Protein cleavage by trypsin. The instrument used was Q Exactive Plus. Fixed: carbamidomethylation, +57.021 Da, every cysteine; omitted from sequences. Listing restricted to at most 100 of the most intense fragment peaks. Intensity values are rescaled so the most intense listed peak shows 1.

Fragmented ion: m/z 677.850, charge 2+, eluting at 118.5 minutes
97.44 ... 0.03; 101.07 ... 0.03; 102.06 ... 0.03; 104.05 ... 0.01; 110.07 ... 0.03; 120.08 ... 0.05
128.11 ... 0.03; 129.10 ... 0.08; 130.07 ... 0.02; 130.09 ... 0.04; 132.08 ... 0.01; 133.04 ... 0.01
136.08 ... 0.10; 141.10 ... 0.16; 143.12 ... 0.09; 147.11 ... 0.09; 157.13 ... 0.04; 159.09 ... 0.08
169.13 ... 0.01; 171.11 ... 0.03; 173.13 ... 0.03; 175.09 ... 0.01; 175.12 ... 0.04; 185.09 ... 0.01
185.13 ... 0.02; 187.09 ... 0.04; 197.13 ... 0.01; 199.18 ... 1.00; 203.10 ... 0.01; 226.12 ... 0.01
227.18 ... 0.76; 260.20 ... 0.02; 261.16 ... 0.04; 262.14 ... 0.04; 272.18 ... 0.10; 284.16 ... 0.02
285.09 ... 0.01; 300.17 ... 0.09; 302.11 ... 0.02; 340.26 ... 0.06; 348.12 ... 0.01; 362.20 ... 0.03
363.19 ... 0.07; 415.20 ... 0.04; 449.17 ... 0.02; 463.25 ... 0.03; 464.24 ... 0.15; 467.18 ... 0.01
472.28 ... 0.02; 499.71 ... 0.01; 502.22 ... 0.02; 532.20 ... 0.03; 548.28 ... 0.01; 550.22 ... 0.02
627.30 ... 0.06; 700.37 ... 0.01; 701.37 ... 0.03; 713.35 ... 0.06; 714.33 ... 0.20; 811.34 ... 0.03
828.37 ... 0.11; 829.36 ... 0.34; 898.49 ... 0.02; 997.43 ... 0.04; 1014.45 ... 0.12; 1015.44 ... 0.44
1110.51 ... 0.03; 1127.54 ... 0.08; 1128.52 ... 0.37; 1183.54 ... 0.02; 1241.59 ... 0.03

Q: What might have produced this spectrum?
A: LIIWDSYTTN[Deamidated]K
Assignment confidence: 98%

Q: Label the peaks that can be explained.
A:
* 199.18 = a2
* 227.18 = b2
* 1015.44 = y8
* 1128.52 = y9
* 829.36 = y7
* 714.33 = y6
* 464.24 = y4
* 136.08 = imm. Y
* 272.18 = internal-IW-CO
* 147.11 = y1
* 300.17 = internal-IW
* 159.09 = imm. W
* 129.10 = y1-H2O
* 363.19 = y3
* 627.30 = y5
* 340.26 = b3
* 262.14 = y2
* 997.43 = y8-H2O
* 415.20 = internal-IWD
* 130.09 = y1-NH3
* 811.34 = y7-H2O
* 1110.51 = y9-H2O
* 302.11 = internal-WD
* 499.71 = y8-NH3++
* 185.09 = internal-TT-H2O
* 203.10 = internal-TT
* 467.18 = internal-DSYT

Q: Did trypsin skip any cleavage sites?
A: No.

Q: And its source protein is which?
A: Guanine nucleotide-binding protein G(I)/G(S)/G(T) subunit beta-2 (Gnb2, P62880), residues 79 to 89; number of other genes with the same peptide: 2.

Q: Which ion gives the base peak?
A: The annotation at m/z 199.18 is a2, which stands for the first 2 residues (LI), charge 1+, minus CO.